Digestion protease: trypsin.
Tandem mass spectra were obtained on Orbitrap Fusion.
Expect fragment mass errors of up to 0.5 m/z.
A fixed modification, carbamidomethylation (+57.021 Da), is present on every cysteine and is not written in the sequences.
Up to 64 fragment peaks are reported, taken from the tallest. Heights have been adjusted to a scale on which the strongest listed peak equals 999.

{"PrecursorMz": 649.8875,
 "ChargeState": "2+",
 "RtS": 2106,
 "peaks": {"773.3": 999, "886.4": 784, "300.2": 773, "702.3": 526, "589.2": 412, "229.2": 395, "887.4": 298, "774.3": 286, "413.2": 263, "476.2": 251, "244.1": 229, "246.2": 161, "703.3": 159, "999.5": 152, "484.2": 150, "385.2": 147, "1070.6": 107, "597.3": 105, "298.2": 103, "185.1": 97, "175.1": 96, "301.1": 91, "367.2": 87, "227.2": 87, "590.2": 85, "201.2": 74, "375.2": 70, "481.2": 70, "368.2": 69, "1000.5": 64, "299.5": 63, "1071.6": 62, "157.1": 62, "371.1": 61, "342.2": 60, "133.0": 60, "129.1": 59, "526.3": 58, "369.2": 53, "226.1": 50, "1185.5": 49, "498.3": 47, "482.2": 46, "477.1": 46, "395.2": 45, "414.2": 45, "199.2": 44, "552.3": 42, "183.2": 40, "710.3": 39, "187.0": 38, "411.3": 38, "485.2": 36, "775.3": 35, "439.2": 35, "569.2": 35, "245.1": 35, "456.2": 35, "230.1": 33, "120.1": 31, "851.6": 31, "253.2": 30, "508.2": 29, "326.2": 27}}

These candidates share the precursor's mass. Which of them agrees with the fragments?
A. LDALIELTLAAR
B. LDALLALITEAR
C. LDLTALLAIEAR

It is B, LDALLALITEAR. Tally of matched b and y ions: 11 for A, 17 for B and 7 for C.

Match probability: 0.99
Peak annotations: [(773.3, "y7"), (886.4, "y8"), (300.2, "b3"), (702.3, "y6"), (589.2, "y5"), (229.2, "b2"), (887.4, "y8 isotope"), (774.3, "y7 isotope"), (413.2, "b4"), (476.2, "y4"), (246.2, "y2"), (703.3, "y6 isotope"), (999.5, "y9"), (385.2, "a4"), (1070.6, "y10"), (597.3, "b6"), (175.1, "y1"), (590.2, "y5 isotope"), (201.2, "a2"), (375.2, "y3"), (1000.5, "y9 isotope"), (1071.6, "y10 isotope"), (157.1, "y1-H2O"), (526.3, "b5"), (1185.5, "y11"), (498.3, "a5"), (477.1, "y4 isotope"), (395.2, "b4-H2O"), (414.2, "b4 isotope"), (710.3, "b7"), (569.2, "a6"), (508.2, "b5-H2O")]